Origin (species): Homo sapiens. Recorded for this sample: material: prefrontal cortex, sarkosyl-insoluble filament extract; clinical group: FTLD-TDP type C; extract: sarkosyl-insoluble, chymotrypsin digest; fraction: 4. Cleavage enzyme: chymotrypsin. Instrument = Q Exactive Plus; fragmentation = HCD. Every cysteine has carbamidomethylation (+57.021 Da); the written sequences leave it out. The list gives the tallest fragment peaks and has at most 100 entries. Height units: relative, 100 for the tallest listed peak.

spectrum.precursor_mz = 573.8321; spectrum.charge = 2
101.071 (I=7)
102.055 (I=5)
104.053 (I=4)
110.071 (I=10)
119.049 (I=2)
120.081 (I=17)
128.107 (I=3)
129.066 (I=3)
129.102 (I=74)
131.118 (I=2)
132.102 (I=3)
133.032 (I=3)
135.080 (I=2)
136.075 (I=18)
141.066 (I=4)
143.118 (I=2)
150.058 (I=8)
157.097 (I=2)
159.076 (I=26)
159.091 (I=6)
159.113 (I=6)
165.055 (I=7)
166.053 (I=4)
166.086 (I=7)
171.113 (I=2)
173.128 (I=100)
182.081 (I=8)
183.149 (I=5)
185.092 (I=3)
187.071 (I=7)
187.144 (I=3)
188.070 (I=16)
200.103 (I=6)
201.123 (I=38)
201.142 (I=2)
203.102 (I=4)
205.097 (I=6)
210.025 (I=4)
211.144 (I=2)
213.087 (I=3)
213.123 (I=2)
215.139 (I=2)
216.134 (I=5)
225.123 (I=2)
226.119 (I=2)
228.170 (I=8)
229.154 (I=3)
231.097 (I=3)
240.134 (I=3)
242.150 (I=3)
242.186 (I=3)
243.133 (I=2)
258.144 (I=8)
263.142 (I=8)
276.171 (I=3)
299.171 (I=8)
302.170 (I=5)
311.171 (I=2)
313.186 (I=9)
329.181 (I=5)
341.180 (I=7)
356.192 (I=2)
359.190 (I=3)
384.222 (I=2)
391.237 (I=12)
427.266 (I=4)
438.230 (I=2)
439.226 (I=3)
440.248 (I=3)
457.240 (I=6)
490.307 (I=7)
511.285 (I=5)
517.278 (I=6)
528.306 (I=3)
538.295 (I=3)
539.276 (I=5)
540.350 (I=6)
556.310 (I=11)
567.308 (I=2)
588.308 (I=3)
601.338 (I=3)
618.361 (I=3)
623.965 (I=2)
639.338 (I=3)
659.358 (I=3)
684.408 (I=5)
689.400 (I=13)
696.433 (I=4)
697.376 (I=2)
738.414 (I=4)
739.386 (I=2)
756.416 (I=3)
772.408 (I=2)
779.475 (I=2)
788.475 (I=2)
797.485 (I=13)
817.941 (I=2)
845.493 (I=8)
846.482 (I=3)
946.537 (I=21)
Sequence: TVTGVAQVKIM, probability 99%
Error: +1.6 ppm | Backbone bonds with an ion: 9 of 10 | From protein: Flotillin-2 (FLOT2, Q14254) | Residues: 68-78 | Species: Homo sapiens | Termini: one end was not made by the enzyme
Peaks accounted for:
| m/z | ion |
|---|---|
| 173.128 | a2 |
| 201.123 | b2 |
| 946.537 | y9 |
| 689.400 | y6 |
| 391.237 | y3 |
| 150.058 | y1 |
| 845.493 | y8 |
| 263.142 | y2 |
| 258.144 | int VTG |
| 299.171 | int VAQ |
| 101.071 | Q immonium |
| 341.180 | b4-H2O |
| 490.307 | y4 |
| 329.181 | int TGVA |
| 511.285 | b6-H2O |
| 302.170 | b3 |
| 738.414 | b8-H2O |
| 427.266 | int AQVK |
| 104.053 | M immonium |
| 618.361 | y5 |
| 240.134 | int VTG-H2O |
| 440.248 | b5-H2O |
| 359.190 | b4 |
| 756.416 | b8 |
| 639.338 | b7-H2O |
| 601.338 | y5-NH3 |
| 356.192 | int GVAQ |
| 788.475 | y7 |